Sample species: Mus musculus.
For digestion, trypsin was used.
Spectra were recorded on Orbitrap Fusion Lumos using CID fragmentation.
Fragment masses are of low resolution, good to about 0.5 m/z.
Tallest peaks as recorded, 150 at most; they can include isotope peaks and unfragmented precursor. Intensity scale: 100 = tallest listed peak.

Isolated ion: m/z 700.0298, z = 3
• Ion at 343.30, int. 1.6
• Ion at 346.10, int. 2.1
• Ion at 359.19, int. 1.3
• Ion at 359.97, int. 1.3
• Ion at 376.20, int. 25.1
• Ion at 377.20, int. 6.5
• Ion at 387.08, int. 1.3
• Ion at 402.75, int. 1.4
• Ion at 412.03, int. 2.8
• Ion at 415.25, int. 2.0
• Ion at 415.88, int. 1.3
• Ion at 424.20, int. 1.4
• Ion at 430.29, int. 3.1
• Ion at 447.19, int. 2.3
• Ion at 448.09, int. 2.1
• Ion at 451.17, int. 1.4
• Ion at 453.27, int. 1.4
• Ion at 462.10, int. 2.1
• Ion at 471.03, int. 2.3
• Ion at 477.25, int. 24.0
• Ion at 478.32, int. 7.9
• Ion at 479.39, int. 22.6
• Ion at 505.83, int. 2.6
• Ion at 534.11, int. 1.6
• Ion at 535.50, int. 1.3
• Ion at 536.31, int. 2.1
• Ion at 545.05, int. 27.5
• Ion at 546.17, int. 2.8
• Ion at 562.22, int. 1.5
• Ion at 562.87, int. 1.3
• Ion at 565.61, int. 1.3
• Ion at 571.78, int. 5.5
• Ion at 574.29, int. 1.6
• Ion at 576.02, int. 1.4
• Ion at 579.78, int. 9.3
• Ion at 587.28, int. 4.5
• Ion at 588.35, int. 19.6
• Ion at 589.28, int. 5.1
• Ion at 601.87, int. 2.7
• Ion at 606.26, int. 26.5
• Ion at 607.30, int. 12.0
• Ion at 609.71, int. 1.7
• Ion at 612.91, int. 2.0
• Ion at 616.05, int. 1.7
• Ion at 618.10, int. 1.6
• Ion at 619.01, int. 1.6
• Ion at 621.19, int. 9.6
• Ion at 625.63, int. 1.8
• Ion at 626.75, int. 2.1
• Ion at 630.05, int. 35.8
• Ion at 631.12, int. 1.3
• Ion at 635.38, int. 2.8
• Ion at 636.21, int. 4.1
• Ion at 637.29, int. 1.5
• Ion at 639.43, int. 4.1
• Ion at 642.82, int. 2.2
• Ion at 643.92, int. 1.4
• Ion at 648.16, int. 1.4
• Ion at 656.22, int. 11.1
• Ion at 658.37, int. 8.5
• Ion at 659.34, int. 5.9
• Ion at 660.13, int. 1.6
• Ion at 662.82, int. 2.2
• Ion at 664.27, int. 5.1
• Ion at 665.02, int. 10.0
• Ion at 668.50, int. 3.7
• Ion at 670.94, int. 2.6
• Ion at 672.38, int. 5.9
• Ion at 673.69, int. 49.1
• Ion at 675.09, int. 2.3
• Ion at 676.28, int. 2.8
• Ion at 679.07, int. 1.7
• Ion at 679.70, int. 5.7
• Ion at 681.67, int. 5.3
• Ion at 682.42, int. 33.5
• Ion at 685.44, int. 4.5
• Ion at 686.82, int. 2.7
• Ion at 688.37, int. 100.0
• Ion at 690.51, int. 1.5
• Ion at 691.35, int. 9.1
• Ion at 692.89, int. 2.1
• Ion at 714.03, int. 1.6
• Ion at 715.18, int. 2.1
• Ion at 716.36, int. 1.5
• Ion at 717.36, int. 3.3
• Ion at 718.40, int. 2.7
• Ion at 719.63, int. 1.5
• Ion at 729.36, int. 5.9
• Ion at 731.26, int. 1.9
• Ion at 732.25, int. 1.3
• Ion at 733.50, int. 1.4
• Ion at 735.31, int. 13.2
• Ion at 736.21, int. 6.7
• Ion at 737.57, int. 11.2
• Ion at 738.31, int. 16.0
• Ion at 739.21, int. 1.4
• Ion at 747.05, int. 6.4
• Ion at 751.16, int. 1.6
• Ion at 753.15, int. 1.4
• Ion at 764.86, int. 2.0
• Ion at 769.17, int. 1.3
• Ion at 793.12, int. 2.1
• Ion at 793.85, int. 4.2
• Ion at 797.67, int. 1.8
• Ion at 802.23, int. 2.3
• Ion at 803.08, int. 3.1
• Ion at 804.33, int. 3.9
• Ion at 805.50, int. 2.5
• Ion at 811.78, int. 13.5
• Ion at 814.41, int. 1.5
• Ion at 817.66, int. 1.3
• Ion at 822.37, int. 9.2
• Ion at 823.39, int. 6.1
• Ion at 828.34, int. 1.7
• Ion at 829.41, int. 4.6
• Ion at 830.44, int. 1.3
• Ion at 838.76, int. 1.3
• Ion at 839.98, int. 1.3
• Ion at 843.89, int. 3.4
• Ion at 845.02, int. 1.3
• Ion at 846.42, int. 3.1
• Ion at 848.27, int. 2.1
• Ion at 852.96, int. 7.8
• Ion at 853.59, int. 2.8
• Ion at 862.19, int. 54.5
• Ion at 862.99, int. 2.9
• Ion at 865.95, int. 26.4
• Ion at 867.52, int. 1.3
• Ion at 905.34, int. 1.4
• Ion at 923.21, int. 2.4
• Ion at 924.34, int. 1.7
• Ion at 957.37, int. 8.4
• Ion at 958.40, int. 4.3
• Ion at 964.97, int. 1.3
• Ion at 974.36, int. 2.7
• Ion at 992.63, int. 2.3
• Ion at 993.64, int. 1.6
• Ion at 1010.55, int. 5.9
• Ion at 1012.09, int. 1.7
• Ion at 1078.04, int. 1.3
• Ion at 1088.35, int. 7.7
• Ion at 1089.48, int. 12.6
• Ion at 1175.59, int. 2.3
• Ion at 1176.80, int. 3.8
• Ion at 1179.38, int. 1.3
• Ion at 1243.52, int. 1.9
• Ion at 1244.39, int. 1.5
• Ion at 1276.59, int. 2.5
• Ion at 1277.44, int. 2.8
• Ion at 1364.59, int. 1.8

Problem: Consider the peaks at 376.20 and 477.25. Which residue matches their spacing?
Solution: Gap: 101.05 | Match: threonine (T) | Residue mass: 101.05

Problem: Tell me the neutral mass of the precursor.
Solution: First m/z − 1.00728, then × 3: 2097.068 Da.

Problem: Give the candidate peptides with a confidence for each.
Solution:
1. [+229.1629]-SLDIGNQMSTSEETK[+229.1629]	99%

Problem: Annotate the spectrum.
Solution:
862.19,b14++
630.05,b10-H2O++
682.42,b11++
545.05,b8++ or b3
606.26,y3
376.20,y1
477.25,y2
479.39,b7++
588.35,b9++ or y3-H2O
738.31,b12-H2O++ or b12-NH3++
811.78,b13++
735.31,y4
607.30,y3 isotope
579.78,b9-H2O++ or b9-NH3++
822.37,y5
658.37,b4
957.37,b7
478.32,y2 isotope
736.21,y4 isotope
377.20,y1 isotope
823.39,y5 isotope
1010.55,y7
829.41,b6
958.40,b7 isotope
804.33,y5-H2O
717.36,y4-H2O
430.29,b2
635.38,y9++
505.83,y7++
1276.59,b10
805.50,y5-H2O isotope
1175.59,b9
830.44,b6 isotope